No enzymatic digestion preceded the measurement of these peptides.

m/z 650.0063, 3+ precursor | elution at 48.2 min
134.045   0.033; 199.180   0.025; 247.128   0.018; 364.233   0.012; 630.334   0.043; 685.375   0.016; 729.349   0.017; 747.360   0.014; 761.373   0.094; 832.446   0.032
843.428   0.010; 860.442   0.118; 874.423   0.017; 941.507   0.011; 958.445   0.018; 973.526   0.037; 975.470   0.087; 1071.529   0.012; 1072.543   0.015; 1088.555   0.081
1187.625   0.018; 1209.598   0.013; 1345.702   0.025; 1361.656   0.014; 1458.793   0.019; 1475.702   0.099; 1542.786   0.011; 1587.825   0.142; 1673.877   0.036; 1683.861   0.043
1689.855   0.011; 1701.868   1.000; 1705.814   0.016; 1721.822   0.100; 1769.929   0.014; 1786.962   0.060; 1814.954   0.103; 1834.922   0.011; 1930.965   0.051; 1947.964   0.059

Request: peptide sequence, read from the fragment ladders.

Charge 3+ and m/z 650.0063 put the neutral mass of the precursor at 1946.997 Da.

Reading from the C-terminal end, the y series starts at water plus a proton (19.018):
y1 134.045: +115.027 = D
y2 247.128: +113.083 = L/I
y? 874.423: +627.295 = a gap, left open
y? 975.470: +101.047 = T
y? 1088.555: +113.085 = L/I
y? 1187.625: +99.070 = V
y? 1721.822: +534.197 = a gap, left open
y? 1834.922: +113.100 = L/I
Step from the last y ion to MH+: 113.08 = L/I

b ions: N-terminus first, starting mass one proton (1.007):
b? 364.233: +363.226 = a gap, left open
b? 630.334: +266.101 = possibly E + H
b? 761.373: +131.039 = M
b? 860.442: +99.069 = V
b? 973.526: +113.084 = L/I
b? 1345.702: +372.176 = a gap consistent with W + W
b? 1458.793: +113.091 = L/I
b? 1587.825: +129.032 = E
b? 1701.868: +114.043 = N
b? 1814.954: +113.086 = L/I
The gap from the last b ion to the whole peptide (MH+, less water) is 115.04, which corresponds to D

Between the cleavages of b 364.233 and y 1721.822, by the precursor mass: 137.04 = H
Between the cleavages of b 1345.702 and y 874.423, by the precursor mass: 271.11 = possibly D + R

That gives LLH(266.101 Da)MVLT(271.11 Da)LENLD; these steps do not settle the rest. I and L are not distinguished.

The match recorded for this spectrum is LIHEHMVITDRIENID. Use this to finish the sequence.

The gap of 266.101 is EH, calculated 266.102.
The gap of 271.11 is DR, calculated 271.128.
Total: 1946.988 Da calculated, 1946.997 Da from the precursor.

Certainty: 99%
Identified fragments:
| m/z | ion |
|---|---|
| 134.045 | y1 +D |
| 247.128 | y2 +I |
| 874.423 | y7 |
| 975.470 | y8 +T |
| 1088.555 | y9 +I |
| 1187.625 | y10 +V |
| 1721.822 | y14 |
| 1834.922 | y15 +I |
| 364.233 | b3 +LIH |
| 630.334 | b5 +EH |
| 761.373 | b6 +M |
| 860.442 | b7 +V |
| 973.526 | b8 +I |
| 1345.702 | b11 +TDR |
| 1458.793 | b12 +I |
| 1587.825 | b13 +E |
| 1701.868 | b14 +N |
| 1814.954 | b15 +I |
| 958.445 | y8-NH3 |
| 1071.529 | y9-NH3 |
| 1683.861 | b14-H2O |
| 199.180 | a2 |
| 832.446 | a7 |
| 1673.877 | a14 |
| 1786.962 | a15 |